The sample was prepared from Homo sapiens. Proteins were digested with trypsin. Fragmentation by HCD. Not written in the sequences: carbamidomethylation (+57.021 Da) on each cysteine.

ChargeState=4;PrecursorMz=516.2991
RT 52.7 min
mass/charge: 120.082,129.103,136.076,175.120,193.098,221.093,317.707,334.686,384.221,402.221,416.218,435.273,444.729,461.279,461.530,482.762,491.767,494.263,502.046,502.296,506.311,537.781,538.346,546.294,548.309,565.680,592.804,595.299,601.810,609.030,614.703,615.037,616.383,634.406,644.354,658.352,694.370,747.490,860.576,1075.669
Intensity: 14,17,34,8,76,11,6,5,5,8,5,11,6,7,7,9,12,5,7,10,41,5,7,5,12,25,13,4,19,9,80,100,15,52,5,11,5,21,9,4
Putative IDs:
1. GYFARVHGVSQLIKAFLR [confident]
PTMs: none
Elemental formula: C97H152N28O22
Theoretical neutral mass: 2061.1636 Da
Precursor mass error: +1.8 ppm
From protein: Leucine carboxyl methyltransferase 1 (LCMT1, Q9UIC8)
Protein's organism: Homo sapiens
Measured neutral mass: 2061.167 Da
Ions assigned: immonium F = 120.082, immonium Y = 136.076, y1 = 175.120, a2 = 193.098, b2 = 221.093, y5++ = 317.707, b7++ = 416.218, y3 = 435.273, b8++ = 444.729, y16++++ = 461.279, y16++++ M+1 = 461.530, b9++ = 494.263, y17++++ = 502.046, y17++++ M+1 = 502.296, y4 = 506.311, b10++ = 537.781, y15+++ = 565.680, b11-H2O++ = 592.804, b5 = 595.299, b11++ = 601.810, y16+++ = 614.703, y16+++ M+1 = 615.037, y11++ = 616.383, y5 = 634.406, b12++ = 658.352, b6 = 694.370, y6 = 747.490, y7 = 860.576, y9 = 1075.669